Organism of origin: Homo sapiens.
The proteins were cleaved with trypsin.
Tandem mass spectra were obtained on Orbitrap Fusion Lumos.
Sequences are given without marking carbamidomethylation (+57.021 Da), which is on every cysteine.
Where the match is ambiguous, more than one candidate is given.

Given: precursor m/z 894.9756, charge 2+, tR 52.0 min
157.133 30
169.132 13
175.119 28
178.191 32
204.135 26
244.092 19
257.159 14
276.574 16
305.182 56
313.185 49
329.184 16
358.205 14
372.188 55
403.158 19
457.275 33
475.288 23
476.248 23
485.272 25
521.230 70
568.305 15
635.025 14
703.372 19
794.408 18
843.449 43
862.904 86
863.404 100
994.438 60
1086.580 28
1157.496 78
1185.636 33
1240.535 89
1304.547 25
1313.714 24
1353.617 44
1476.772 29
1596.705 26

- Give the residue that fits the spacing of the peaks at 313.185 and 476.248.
  That is a gap of 163.063, so it matches tyrosine (Y) (residue mass 163.063).

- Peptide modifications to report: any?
  No, nothing to report.

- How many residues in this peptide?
  It contains 17 residues.

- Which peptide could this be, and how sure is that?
  1. AIQYQVDKGPVDAVTGK: 99%

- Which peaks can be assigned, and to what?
  157.133 → a2
204.135 → y2
305.182 → y3
313.185 → b3
329.184 → AVTG internal
457.275 → y5-H2O
475.288 → y5
476.248 → b4
703.372 → b6
794.408 → y15-NH3++
843.449 → y9
1086.580 → y11
1185.636 → y12
1313.714 → y13
1476.772 → y14